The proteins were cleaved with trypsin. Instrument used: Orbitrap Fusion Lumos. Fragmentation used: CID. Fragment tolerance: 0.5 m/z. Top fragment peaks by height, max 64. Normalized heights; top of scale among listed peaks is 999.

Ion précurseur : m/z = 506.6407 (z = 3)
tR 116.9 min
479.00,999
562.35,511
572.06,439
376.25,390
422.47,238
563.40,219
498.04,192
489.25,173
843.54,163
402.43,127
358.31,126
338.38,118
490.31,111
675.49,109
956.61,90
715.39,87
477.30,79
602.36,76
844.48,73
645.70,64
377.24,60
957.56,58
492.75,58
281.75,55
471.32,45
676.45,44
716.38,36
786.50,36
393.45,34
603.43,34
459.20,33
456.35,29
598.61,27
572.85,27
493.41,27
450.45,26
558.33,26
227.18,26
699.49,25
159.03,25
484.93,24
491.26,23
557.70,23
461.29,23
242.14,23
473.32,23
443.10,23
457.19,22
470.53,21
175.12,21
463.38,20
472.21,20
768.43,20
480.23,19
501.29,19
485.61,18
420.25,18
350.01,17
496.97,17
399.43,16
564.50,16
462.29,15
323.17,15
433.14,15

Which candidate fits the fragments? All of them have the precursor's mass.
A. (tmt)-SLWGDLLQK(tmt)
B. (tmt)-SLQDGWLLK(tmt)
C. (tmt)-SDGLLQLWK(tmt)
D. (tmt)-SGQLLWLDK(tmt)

Option C.

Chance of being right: 99%
Fragment annotation: 376.25 = y1 | 562.35 = y2 | 281.75 = y2(2+) | 675.49 = y3 | 338.38 = y3(2+) | 402.43 = y4(2+) | 489.25 = b3 | 602.36 = b4 | 715.39 = b5 | 843.54 = b6 | 422.47 = b6(2+) | 956.61 = b7 | 479.00 = b7(2+) | 572.06 = b8(2+) | 786.50 = y4-NH3 | 471.32 = b3-H2O | 461.29 = a3 | 358.31 = y1-H2O or b5(2+) | 159.03 = imm. W | 377.24 = y1 isotope | 563.40 = y2 isotope | 603.43 = b4 isotope | 676.45 = y3 isotope | 716.38 = b5 isotope | 844.48 = b6 isotope | 957.56 = b7 isotope